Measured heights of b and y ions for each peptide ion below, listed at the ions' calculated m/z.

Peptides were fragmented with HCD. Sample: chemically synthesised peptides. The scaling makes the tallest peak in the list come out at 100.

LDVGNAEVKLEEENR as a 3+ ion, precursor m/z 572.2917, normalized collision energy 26
229.12; 30.0% <b2+>
289.16; 3.0% <y2+>
328.19; 3.0% <b3+>
418.20; 2.0% <y3+>
459.24; 3.0% <y7++>
508.77; 5.0% <y8++>
547.25; 4.0% <y4+>
570.29; 1.0% <b6+>
573.29; 6.0% <y9++>
608.81; 11.0% <y10++>
665.83; 15.0% <y11++>
676.29; 5.0% <y5+>
694.34; 84.0% <y12++>
743.88; 100.0% <y13++>
789.37; 7.0% <y6+>
801.39; 60.0% <y14++>
917.47; 4.0% <y7+>
1016.54; 2.0% <y8+>

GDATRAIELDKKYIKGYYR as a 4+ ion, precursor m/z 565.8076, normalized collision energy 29
173.06; 25.0% <b2+>
175.12; 12.5% <y1+>
286.64; 6.2% <b6++>
338.18; 6.2% <y2+>
343.68; 18.8% <y5++>
406.90; 25.0% <y9+++>
481.76; 6.2% <y7++>
482.94; 31.2% <y11+++>
501.25; 12.5% <y3+>
525.96; 12.5% <y12+++>
545.81; 25.0% <y8++>
558.27; 100.0% <y4+>
568.32; 62.5% <b15+++>
572.28; 25.0% <b6+>
587.33; 6.2% <y14+++>
609.85; 31.2% <y9++>
667.37; 37.5% <y10++>
673.05; 25.0% <y16+++>
685.36; 18.8% <b7+>
686.36; 25.0% <y5+>
696.72; 81.2% <y17+++>
723.91; 31.2% <y11++>
731.39; 6.2% <b13++>
787.93; 12.5% <b14++>
788.43; 37.5% <y12++>
799.45; 12.5% <y6+>
814.41; 25.0% <b8+>
962.51; 12.5% <y7+>
1042.52; 12.5% <b10+>

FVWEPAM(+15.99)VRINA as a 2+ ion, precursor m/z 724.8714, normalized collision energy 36
159.09; 100.0% <W immonium>
247.14; 21.5% <b2+>
433.22; 9.2% <b3+>
444.24; 18.5% <y8++>
473.28; 6.2% <y4+>
562.27; 10.8% <b4+>
572.35; 12.3% <y5+>
719.39; 9.2% <y6+>
790.42; 13.8% <y7+>
887.48; 86.1% <y8+>
1016.52; 15.4% <y9+>
1202.60; 10.8% <y10+>